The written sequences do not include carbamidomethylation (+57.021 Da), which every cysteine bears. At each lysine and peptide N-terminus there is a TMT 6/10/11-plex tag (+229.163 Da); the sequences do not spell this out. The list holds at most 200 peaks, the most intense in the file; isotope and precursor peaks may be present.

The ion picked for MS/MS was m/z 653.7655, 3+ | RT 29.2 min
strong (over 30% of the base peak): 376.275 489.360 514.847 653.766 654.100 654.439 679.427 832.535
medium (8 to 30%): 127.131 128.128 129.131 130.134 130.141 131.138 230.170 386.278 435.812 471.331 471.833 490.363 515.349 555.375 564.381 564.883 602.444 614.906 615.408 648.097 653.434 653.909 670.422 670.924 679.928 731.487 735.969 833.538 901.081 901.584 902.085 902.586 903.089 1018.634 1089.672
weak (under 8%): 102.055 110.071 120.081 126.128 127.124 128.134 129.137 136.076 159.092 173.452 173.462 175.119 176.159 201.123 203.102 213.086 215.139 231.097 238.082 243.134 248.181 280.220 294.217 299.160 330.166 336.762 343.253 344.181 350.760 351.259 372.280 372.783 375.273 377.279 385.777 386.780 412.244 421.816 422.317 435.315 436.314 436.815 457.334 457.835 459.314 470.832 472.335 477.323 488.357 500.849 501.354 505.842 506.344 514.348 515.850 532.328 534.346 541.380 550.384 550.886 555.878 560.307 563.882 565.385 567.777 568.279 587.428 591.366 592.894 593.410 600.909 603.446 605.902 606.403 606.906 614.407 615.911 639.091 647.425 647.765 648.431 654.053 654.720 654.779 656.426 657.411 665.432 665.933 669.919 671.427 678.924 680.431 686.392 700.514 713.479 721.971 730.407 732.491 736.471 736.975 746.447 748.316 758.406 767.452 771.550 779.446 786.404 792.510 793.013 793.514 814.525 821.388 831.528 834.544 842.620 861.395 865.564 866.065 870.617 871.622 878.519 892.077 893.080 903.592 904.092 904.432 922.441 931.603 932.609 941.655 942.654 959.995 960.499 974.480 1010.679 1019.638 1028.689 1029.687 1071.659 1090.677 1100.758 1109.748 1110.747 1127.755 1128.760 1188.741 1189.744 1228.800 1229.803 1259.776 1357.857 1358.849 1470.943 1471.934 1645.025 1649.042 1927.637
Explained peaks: y1 +K (376.275) | y2 +L (489.360) | y3 +I (602.444) | y4 +E (731.487) | y5 +T (832.535) | y6 +V (931.603) | y7 +S (1018.634) | y8 +A (1089.672) | y9 +V (1188.741) | y10 +A (1259.776) | b1 +K (587.428) | b1²⁺ (294.217) | b2 +L (700.514) | b2²⁺ (350.760) | b3 +A (771.550) | b3²⁺ (386.278) | b4 +V (870.617) | b4²⁺ (435.812) | b5 +A (941.655) | b5²⁺ (471.331) | b6 +S (1028.689) | b6²⁺ (514.847) | b7 +V (1127.755) | b7²⁺ (564.381) | b8 +T (1228.800) | b8²⁺ (614.906) | b9 +E (1357.857) | b9²⁺ (679.427) | b10²⁺ +I (735.969) | b11²⁺ +L (792.510) | y4-H2O (713.479) | y5-H2O (814.525) | y8-H2O (1071.659) | b6-H2O (1010.679) | b6-H2O²⁺ (505.842) | b7-H2O (1109.748) | b7-H2O²⁺ (555.375) | b8-H2O²⁺ (605.902) | b9-H2O²⁺ (670.422) | a4 (842.620) | prec-H2O³⁺ (647.765) | prec³⁺ (653.766) | int. VT (201.123) | int. TE-CO (203.102) | int. TE-H2O (213.086) | int. EI-CO (215.139) | int. TE (231.097) | int. EI (243.134) | int. VTE (330.166) | int. TEI (344.181) | Imm-E (102.055) | whole tag (230.170) | reporter ion (126.128) | reporter ion (127.124) | reporter ion (127.131) | reporter ion (128.128) | reporter ion (128.134) | reporter ion (129.131) | reporter ion (129.137) | reporter ion (130.134) | reporter ion (130.141) | reporter ion (131.138) | b2²⁺ iso1 (351.259) | y1 iso1 (377.279) | b3²⁺ iso1 (386.780) | b4²⁺ iso1 (436.314) | b4²⁺ iso2 (436.815) | b5²⁺ iso1 (471.833) | b5²⁺ iso2 (472.335) | y2 iso1 (490.363) | b6-H2O²⁺ iso1 (506.344) | b6²⁺ iso1 (515.349) | b6²⁺ iso2 (515.850) | b7-H2O²⁺ iso1 (555.878) | b7²⁺ iso1 (564.883) | b7²⁺ iso2 (565.385) | y3 iso1 (603.446) | b8-H2O²⁺ iso1 (606.403) | b8-H2O²⁺ iso2 (606.906) | b8²⁺ iso1 (615.408) | b8²⁺ iso2 (615.911) | prec-H2O³⁺ iso1 (648.097) | prec-H2O³⁺ iso2 (648.431) | prec³⁺ iso1 (654.100) | prec³⁺ iso2 (654.439) | prec³⁺ iso3 (654.779) | b9-H2O²⁺ iso1 (670.924) | b9-H2O²⁺ iso2 (671.427) | b9²⁺ iso1 (679.928) | b9²⁺ iso2 (680.431) | y4 iso1 (732.491) | b10²⁺ iso1 (736.471) | b10²⁺ iso2 (736.975) | b11²⁺ iso1 (793.013) | b11²⁺ iso2 (793.514) | y5 iso1 (833.538) | y5 iso2 (834.544) | b4 iso1 (871.622) | y6 iso1 (932.609) | b5 iso1 (942.654) | y7 iso1 (1019.638) | b6 iso1 (1029.687) | y8 iso1 (1090.677) | b7-H2O iso1 (1110.747) | b7 iso1 (1128.760) | y9 iso1 (1189.744) | b8 iso1 (1229.803) | b9 iso1 (1358.849)
ID: KLAVASVTEILK
Assignment confidence: 99%
Formula: C82[13C]12H166N17[15N]3O23; Theoretical neutral mass: 1958.2748 Da; Error: -0.1 ppm; Backbone bonds with an ion: 11 of 11; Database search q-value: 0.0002; Organism: Homo sapiens; Observed mass: 1958.275 Da
Likely interfering peptide: TTEMETIYDLGTK (3+, m/z 654.02): y2 (477.323) | y3 (534.346) | y4 (647.425) | b5 (821.388) | b6 (922.441)

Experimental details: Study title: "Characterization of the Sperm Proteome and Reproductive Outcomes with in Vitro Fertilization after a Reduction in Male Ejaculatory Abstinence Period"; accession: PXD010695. Sample origin: Homo sapiens. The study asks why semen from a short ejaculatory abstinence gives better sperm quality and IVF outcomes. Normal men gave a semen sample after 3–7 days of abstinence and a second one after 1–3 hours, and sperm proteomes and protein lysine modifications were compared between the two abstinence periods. Recorded for this sample: material: sperm from semen; clinical group: normal. Proteolysis was carried out with trypsin. Fragmentation by HCD; spectra measured on Orbitrap Fusion.